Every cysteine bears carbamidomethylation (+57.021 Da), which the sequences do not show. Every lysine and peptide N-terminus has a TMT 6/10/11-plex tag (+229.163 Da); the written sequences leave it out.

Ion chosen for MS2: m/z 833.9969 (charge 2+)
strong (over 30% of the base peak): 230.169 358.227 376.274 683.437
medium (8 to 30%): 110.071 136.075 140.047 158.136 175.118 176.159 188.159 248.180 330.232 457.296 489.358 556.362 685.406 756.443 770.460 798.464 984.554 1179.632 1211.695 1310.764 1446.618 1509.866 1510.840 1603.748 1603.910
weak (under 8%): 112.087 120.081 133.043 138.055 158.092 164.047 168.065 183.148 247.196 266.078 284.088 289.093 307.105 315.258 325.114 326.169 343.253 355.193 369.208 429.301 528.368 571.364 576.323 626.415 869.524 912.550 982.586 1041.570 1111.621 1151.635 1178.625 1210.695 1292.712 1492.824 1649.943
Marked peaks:
mz,ion
110.071,imm H
230.169,intact tag
330.232,a1
358.227,b1
376.274,y1
429.301,a2
457.296,b2
489.358,y2
528.368,a3
556.362,b3
626.415,y3
683.437,y4
685.406,b4
756.443,b5
798.464,y5
869.524,b6
982.586,y7
984.554,b7
1041.570,b8
1111.621,y8
1178.625,b9
1210.695,y9
Proposed peptide: QVVEAIDGHIK (almost certain)
Modifications: only the fixed ones; Elemental formula: C69[13C]8H129N17[15N]2O21; Calculated mass: 1665.9820 Da; Error: -1.6 ppm; Intensity explained: 55%; Cleavages seen: 10 of 10; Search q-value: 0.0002; Measured neutral mass: 1665.979 Da; Residues the ladder does not order: none

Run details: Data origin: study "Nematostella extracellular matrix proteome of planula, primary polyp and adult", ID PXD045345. This sample is of Nematostella vectensis origin. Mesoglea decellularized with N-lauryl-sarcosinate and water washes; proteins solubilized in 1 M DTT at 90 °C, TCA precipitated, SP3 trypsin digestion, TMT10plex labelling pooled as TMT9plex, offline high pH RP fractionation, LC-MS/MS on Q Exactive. Sample details: material: decellularized mesoglea (extracellular matrix). Protease for the digest: trypsin. Spectra from Q Exactive.